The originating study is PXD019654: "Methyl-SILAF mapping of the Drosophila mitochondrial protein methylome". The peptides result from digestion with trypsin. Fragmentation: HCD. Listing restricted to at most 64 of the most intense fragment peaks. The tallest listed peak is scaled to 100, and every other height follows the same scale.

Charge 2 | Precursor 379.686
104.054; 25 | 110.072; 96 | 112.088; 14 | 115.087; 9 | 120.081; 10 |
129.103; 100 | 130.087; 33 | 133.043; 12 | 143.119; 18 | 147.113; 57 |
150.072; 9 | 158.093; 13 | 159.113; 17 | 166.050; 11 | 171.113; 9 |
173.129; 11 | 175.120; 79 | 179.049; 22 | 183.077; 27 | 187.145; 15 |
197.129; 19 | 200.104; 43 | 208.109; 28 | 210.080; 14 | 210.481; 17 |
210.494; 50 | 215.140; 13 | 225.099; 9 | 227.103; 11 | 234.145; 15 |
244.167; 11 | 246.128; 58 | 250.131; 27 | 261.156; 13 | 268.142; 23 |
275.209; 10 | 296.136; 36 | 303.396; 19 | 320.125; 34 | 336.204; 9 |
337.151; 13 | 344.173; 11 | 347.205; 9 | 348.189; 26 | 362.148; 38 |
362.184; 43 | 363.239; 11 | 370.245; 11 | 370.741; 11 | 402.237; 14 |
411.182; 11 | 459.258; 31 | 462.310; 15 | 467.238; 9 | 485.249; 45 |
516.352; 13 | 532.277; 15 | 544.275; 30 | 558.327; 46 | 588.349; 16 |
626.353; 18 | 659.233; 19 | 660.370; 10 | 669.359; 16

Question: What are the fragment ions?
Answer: 129.103 (y1-H2O), 110.072 (H immonium), 246.128 (a2), 147.113 (y1), 485.249 (y5), 130.087 (y1-NH3), 348.189 (y4), 261.156 (y3), 133.043 (a1), 411.182 (b3), 467.238 (y5-H2O)

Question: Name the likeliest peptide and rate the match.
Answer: C(cam)IHSGGK [high, 95%]

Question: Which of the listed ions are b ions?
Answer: b3.

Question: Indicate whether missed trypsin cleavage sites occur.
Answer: No missed sites.